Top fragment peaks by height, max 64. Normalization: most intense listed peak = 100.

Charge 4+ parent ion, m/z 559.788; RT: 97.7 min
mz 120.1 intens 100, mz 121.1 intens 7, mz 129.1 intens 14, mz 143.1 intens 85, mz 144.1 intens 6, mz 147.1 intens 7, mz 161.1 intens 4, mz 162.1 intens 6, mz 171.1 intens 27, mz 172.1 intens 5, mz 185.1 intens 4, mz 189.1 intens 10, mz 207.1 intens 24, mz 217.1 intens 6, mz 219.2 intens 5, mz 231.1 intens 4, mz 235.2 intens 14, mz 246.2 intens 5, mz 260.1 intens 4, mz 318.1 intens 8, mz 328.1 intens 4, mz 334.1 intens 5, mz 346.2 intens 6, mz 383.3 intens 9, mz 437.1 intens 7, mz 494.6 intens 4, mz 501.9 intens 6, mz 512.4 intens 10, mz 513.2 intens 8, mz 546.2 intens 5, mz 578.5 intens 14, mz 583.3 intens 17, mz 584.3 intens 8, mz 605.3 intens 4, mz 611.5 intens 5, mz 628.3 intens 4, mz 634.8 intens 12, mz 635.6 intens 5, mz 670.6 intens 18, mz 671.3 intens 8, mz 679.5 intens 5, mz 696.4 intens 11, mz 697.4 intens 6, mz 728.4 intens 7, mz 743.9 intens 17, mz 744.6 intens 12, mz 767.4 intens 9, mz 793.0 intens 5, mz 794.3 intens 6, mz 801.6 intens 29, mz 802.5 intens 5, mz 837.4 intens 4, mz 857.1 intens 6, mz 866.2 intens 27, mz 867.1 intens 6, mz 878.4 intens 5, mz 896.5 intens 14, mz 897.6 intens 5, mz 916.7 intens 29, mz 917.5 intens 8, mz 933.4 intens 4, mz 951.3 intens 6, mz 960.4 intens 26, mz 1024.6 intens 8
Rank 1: AVFSTEDFALMKEAIAEHVK - 99%
Modified residues: none
Molecular formula: C101H158N24O31S
Calculated monoisotopic mass: 2235.1246 Da
Bonds covered: 17 of 19
Source protein: Uncharacterized protein (N4G62_07655, A0ABU5LQ84)
Observed mass: 2235.123 Da
Residues the ladder does not order: A1-V2, A9-L10
Fragment ions: 120.1 is imm. F, 143.1 is a(2), 801.6 is y(14)++, 916.7 is y(16)++, 171.1 is b(2), 866.2 is y(15)++, 960.4 is y(17)++, 670.6 is y(12)++, 583.3 is y(5), 743.9 is y(13)++, 578.5 is y(10)++, 896.5 is y(8), 129.1 is y(1)-H2O, 696.4 is y(6), 512.4 is y(4), 383.3 is y(3), 767.4 is y(7), 1024.6 is y(9), 584.3 is y(5) M+1, 318.1 is b(3), 147.1 is y(1), 697.4 is y(6) M+1, 246.2 is y(2), 878.4 is y(8)-H2O, 679.5 is y(6)-NH3

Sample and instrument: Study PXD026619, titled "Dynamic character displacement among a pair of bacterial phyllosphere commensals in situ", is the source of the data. Species listed for the study: Rhizobium sp. Leaf68 and Sphingomonas sp. Leaf257. Proteolysis was carried out with trypsin. Fragmentation was carried out by HCD, with Orbitrap Fusion as the instrument. Expect fragment mass errors of up to 0.5 m/z.